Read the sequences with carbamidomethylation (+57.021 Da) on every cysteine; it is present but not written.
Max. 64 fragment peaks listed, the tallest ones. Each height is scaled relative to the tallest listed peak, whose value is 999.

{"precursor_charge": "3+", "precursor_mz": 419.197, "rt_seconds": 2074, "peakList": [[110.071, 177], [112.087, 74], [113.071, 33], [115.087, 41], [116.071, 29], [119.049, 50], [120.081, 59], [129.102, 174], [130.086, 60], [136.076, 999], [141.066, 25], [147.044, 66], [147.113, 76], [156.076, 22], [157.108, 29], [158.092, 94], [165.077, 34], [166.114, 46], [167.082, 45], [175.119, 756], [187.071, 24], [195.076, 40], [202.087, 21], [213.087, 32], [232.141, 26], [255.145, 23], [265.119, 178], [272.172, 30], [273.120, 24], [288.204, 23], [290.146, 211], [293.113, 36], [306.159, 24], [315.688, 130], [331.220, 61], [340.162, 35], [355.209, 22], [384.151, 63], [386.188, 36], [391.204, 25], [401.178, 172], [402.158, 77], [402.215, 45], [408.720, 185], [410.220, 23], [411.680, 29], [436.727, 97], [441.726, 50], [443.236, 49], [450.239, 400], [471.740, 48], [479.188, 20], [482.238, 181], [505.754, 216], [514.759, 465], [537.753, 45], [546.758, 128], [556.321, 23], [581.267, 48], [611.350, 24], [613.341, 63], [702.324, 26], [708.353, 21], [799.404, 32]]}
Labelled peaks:
  175.119 y1
  331.220 y2
  166.114 y2^2+
  315.688 y5^2+
  408.720 y7^2+
  482.238 y8^2+
  546.758 y9^2+
  293.113 b2
  157.108 y1-18
  158.092 y1-17
  443.236 y3-17
  556.321 y4-17
  613.341 y5-17
  799.404 y7-17
  450.239 y8-64^2+
  514.759 y9-64^2+
  537.753 y9-18^2+
  265.119 a2
  187.071 internal-GE
  112.087 immonium R-17
  136.076 immonium Y
Best candidate: YEM(ox)GEGIERR [almost certain]
Elemental formula: C51H82N16O19S
Share of listed intensity explained: 62%

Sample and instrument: Cleavage enzyme: trypsin. Measured on Orbitrap Exploris 480 (HCD).